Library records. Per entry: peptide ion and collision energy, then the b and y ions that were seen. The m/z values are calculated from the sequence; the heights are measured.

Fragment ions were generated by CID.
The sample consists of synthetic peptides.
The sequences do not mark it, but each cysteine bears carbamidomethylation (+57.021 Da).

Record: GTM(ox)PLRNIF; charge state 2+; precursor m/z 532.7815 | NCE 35
159.076; 1% "b2"
166.086; 6% "y1"
279.170; 2% "y2"
306.112; 9% "b3"
336.679; 1% "b6++"
380.229; 1% "y6++"
393.213; 3% "y3"
393.700; 3% "b7++"
403.165; 1% "b4"
450.242; 100% "b8++"
453.747; 41% "y7++"
504.271; 1% "y8++"
516.249; 5% "b5"
549.314; 9% "y4"
662.398; 1% "y5"
672.350; 7% "b6"
759.451; 60% "y6"
786.393; 4% "b7"
899.477; 18% "b8"
906.487; 2% "y7"

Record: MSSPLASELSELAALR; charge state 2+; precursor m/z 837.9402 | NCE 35
288.203; 8% "y2"
306.112; 1% "b3"
359.240; 23% "y3"
403.165; 1% "b4"
430.277; 23% "y4"
501.285; 1% "y9++"
516.249; 4% "b5"
543.361; 17% "y5"
580.320; 4% "y11++"
587.286; 7% "b6"
672.404; 22% "y6"
674.318; 4% "b7"
685.388; 100% "y13++"
728.904; 45% "y14++"
759.436; 70% "y7"
772.420; 6% "y15++"
803.360; 9% "b8"
872.520; 34% "y8"
916.444; 28% "b9"
1001.563; 25% "y9"
1003.477; 6% "b10"
1088.595; 78% "y10"
1132.519; 5% "b11"
1159.632; 38% "y11"
1245.603; 8% "b12"
1272.716; 5% "y12"
1316.640; 10% "b13"
1369.769; 21% "y13"
1387.677; 6% "b14"
1456.801; 3% "y14"
1500.761; 8% "b15"
1543.833; 1% "y15"

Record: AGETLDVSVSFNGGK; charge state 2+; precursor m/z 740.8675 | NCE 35
258.108; 1% "b3"
261.156; 6% "y3"
359.156; 6% "b4"
375.199; 18% "y4"
398.203; 3% "y8++"
472.240; 13% "b5"
505.251; 23% "y10++"
522.267; 50% "y5"
561.793; 3% "y11++"
587.267; 15% "b6"
609.299; 52% "y6"
612.317; 9% "y12++"
676.838; 31% "y13++"
686.336; 54% "b7"
705.349; 13% "y14++"
708.367; 100% "y7"
773.368; 13% "b8"
795.400; 76% "y8"
872.436; 13% "b9"
894.468; 32% "y9"
959.468; 28% "b10"
1009.495; 46% "y10"
1106.536; 9% "b11"
1122.579; 20% "y11"
1220.579; 10% "b12"
1223.627; 7% "y12"
1277.601; 2% "b13"
1334.622; 10% "b14"

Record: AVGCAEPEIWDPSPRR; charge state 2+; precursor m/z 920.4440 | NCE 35
331.220; 1% "y2"
388.165; 1% "b4"
428.273; 1% "y3"
459.202; 1% "b5"
513.778; 1% "y8++"
515.305; 1% "y4"
578.299; 1% "y9++"
588.245; 6% "b6"
612.358; 100% "y5"
626.825; 7% "y10++"
685.297; 1% "b7"
691.347; 1% "y11++"
726.865; 3% "y12++"
727.385; 3% "y6"
806.880; 1% "y13++"
814.340; 5% "b8"
833.388; 1% "b15++"
835.391; 2% "y14++"
884.925; 2% "y15++"
913.464; 1% "y7"
927.424; 10% "b9"
1026.548; 2% "y8"
1113.503; 4% "b10"
1155.591; 1% "y9"
1228.530; 53% "b11"
1252.643; 4% "y10"
1325.583; 1% "b12"
1381.686; 1% "y11"
1412.615; 1% "b13"
1452.723; 1% "y12"
1509.668; 1% "b14"
1665.769; 1% "b15"
1669.775; 1% "y14"